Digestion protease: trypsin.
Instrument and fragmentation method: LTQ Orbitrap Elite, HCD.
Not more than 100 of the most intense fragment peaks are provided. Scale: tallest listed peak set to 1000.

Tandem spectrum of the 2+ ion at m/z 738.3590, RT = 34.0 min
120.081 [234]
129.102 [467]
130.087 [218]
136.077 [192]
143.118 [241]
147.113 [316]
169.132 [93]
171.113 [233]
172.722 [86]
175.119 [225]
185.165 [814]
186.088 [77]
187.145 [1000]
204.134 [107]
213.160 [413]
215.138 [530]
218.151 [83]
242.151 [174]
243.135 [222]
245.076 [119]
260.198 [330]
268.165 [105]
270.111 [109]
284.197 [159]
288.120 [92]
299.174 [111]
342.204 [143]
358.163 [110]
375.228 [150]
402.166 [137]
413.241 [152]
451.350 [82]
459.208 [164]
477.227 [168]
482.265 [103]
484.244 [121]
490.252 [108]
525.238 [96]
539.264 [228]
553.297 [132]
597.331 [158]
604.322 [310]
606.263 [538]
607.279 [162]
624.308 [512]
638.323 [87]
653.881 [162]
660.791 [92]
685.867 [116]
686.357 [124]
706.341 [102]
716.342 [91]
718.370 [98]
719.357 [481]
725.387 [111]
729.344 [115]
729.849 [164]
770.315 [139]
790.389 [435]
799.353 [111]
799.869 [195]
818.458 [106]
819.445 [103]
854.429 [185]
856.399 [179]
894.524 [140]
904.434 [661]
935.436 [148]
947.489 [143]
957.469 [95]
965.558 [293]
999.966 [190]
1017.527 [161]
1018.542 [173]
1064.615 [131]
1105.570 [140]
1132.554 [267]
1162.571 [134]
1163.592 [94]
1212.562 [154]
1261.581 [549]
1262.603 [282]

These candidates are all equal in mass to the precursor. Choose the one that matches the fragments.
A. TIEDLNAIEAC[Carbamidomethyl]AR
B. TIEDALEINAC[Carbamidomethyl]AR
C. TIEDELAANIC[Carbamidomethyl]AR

A, which is TIEDLNAIEAC[Carbamidomethyl]AR.

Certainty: 0.99
Fragment ions:
175.119 → y1
187.145 → a2
215.138 → b2
299.174 → internal-LNA
358.163 → internal-IED
459.208 → b4
477.227 → y4
606.263 → y5
719.357 → y6
729.344 → prec-18(2+)
729.849 → prec-17(2+)
790.389 → y7
904.434 → y8
1017.527 → y9
1132.554 → y10
1212.562 → b11-18
1261.581 → y11